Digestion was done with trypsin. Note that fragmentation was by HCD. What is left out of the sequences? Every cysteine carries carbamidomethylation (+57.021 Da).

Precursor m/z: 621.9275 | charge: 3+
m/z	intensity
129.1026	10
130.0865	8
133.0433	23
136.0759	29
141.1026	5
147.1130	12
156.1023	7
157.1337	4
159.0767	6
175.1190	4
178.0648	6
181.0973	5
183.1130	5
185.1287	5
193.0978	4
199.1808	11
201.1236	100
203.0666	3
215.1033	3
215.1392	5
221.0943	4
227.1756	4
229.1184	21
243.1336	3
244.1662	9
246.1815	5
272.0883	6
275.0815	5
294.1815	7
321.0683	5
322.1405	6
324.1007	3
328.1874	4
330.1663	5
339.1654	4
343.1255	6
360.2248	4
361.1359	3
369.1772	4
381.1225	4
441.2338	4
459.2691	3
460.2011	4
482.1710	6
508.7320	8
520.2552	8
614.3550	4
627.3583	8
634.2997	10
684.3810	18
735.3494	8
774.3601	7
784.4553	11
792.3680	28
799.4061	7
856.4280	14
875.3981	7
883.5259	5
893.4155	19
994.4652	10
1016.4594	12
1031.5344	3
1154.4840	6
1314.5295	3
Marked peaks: {"y1-H2O": 129.1026, "y1-NH3": 130.0865, "immonium C(cam)": 133.0433, "immonium Y": 136.0759, "y1": 147.1130, "internal-TG": 159.0767, "internal-GY-CO": 193.0978, "a2": 201.1236, "internal-IT": 215.1392, "internal-GY": 221.0943, "b2": 229.1184, "y2": 246.1815, "internal-NC": 275.0815, "internal-CC": 321.0683, "internal-TGY": 322.1405, "internal-YC": 324.1007, "b3": 330.1663, "y3": 360.2248, "b4-H2O": 369.1772, "internal-GYC": 381.1225, "internal-TGYC": 482.1710, "y4": 520.2552, "y5": 634.2997, "y6": 735.3494, "y7-H2O": 774.3601, "y7": 792.3680, "y8-H2O": 875.3981, "y8": 893.4155, "y9": 994.4652, "y10": 1154.4840, "y11": 1314.5295}
ID: DITGYCCTTGTNCNVK 0.99
Elemental formula: C73H118N22O29S3 | Theoretical neutral mass: 1862.7597 Da | Error: +0.5 ppm | Matched intensity: 64% | Backbone bonds with an ion: 13 of 15 | Order not fixed by the main ion series: D1-I2, G4-Y5